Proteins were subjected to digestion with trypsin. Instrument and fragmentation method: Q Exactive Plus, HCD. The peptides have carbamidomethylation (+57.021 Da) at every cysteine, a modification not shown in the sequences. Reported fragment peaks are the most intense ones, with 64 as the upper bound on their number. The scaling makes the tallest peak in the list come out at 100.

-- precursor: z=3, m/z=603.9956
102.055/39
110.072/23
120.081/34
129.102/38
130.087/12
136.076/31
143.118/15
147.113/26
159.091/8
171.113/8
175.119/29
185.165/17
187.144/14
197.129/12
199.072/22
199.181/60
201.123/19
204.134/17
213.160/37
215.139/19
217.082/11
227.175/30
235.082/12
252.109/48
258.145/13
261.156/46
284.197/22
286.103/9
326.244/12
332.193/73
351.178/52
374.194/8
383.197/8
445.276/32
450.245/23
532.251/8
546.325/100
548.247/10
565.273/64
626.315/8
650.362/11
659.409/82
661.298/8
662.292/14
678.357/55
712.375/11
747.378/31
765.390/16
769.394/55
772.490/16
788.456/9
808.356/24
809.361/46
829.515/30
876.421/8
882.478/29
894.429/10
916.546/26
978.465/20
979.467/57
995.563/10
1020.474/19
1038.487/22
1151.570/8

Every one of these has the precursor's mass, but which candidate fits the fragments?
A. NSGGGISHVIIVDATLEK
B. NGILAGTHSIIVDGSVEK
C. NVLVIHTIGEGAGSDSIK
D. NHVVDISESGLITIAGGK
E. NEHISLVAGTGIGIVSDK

Chosen: D (NHVVDISESGLITIAGGK).

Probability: 0.99
Peaks accounted for:
m/z 102.055: Imm-E
m/z 110.072: Imm-H
m/z 129.102: y1-H2O
m/z 130.087: y1-NH3
m/z 143.118: GL-CO internal
m/z 147.113: y1
m/z 171.113: GL internal
m/z 187.144: IT-CO internal
m/z 197.129: IT-H2O internal
m/z 199.072: SE-H2O internal
m/z 201.123: IS internal
m/z 204.134: y2
m/z 215.139: IT internal
m/z 217.082: SE internal
m/z 235.082: b2-NH3
m/z 252.109: b2
m/z 258.145: SGL internal
m/z 261.156: y3
m/z 332.193: y4
m/z 351.178: b3
m/z 374.194: b7-H2O^2
m/z 383.197: b7^2
m/z 445.276: y5
m/z 450.245: b4
m/z 546.325: y6
m/z 548.247: b5-NH3
m/z 565.273: b5
m/z 650.362: a6
m/z 659.409: y7
m/z 678.357: b6
m/z 747.378: b7-H2O
m/z 765.390: b7
m/z 772.490: y8
m/z 829.515: y9
m/z 876.421: b8-H2O
m/z 894.429: b8
m/z 916.546: y10
m/z 1020.474: b10-H2O
m/z 1038.487: b10
m/z 1151.570: b11
Likely also present: LLGIFENQDR, 2+, precursor 602.82. Ions: y1 175.119, b2 227.175, b3 284.197, y4 532.251, y6 808.356, y8 978.465